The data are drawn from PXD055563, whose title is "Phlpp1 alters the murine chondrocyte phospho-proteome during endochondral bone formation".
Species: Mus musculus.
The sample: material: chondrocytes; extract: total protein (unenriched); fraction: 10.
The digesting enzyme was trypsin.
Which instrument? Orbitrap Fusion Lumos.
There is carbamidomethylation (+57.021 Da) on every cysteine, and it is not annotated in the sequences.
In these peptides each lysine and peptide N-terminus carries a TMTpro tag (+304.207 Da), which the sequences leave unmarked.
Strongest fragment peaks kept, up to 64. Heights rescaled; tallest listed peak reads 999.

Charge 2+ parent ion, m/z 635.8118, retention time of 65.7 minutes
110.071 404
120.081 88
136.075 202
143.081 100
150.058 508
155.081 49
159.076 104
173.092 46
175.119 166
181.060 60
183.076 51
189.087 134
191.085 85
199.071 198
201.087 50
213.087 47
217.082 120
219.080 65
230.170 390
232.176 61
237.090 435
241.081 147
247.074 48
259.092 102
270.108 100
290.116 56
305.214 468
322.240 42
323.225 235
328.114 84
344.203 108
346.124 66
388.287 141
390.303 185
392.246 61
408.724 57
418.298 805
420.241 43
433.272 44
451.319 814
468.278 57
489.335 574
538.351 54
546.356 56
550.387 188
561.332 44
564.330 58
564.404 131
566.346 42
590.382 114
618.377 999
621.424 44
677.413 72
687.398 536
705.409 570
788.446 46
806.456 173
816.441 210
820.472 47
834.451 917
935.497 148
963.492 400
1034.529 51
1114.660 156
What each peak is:
150.06,y1
159.08,internal AS
173.09,internal AE-CO
183.08,internal AE-H2O
189.09,internal ES-CO
199.07,internal ES-H2O
201.09,internal AE
217.08,internal ES
219.08,y2-H2O
237.09,y2
241.08,internal EE-H2O
259.09,internal EE
290.12,y3-H2O
305.21,whole tag
328.11,internal ESE-H2O
346.12,internal ESE
390.30,a1
418.30,b1
489.34,b2
590.38,a3
618.38,b3
677.41,a4
687.40,b4-H2O
705.41,b4
806.46,a5
816.44,b5-H2O
834.45,b5
935.50,a6
963.49,b6
1034.53,b7
Best hit: LAESEEASM
Chance of being right: 99%
Modifications: only the fixed ones
Formula: C46[13C]7H88N10[15N]2O21S
Error: +0.6 ppm
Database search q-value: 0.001
Organism: Mus musculus
Residues the ladder does not order: none